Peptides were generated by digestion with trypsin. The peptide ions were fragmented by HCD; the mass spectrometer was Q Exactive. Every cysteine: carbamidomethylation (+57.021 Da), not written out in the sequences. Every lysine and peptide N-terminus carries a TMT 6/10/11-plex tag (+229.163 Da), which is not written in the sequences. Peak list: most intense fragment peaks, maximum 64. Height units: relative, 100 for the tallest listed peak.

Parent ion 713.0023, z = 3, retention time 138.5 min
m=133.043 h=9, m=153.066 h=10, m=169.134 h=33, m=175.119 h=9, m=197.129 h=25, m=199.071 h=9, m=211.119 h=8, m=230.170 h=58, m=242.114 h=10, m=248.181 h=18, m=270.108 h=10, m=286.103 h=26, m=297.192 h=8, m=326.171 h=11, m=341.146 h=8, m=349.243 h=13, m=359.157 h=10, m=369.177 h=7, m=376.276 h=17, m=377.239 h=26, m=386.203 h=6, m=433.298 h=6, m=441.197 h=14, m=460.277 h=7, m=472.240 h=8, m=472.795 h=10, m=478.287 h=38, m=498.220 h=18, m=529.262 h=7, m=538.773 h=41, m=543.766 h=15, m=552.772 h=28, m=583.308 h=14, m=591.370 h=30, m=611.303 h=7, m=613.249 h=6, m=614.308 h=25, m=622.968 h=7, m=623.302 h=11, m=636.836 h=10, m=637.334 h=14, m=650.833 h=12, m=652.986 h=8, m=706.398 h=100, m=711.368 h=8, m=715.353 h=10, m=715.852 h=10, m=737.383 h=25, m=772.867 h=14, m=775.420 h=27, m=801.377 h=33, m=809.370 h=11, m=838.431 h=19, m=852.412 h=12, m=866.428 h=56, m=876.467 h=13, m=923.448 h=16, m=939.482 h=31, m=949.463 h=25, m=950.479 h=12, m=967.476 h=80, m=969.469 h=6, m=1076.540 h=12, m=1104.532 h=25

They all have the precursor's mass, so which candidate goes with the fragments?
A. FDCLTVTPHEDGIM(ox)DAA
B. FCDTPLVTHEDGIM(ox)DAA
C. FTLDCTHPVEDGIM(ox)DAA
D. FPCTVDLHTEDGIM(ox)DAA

Option C, FTLDCTHPVEDGIM(ox)DAA. Match counts for b and y ions: 6 for A, 5 for B, 12 for C and 6 for D.

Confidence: probable
Identified fragments: {"b(4)": 706.40, "b(6)": 967.48, "tag ion": 230.17, "b(5)": 866.43, "b(2)": 478.29, "b(12)²⁺": 801.38, "int. PV-CO": 169.13, "a(6)": 939.48, "b(3)": 591.37, "b(7)²⁺": 552.77, "b(1)": 377.24, "b(7)": 1104.53, "int. PV": 197.13, "b(6)-H2O": 949.46, "a(5)": 838.43, "int. PVEDG": 498.22, "b(7)-H2O²⁺": 543.77, "int. PVED": 441.20, "b(11)²⁺": 772.87, "a(1)": 349.24, "b(9)²⁺": 650.83, "a(7)": 1076.54, "int. PVE": 326.17, "y(4)-CH4SO": 359.16, "b(10)²⁺ iso1": 715.85, "b(10)²⁺": 715.35, "immonium C(cam)": 133.04, "y(5)-CH4SO": 472.24, "int. PVEDGI": 611.30, "y(6)-CH4SO": 529.26, "b(2)-H2O": 460.28}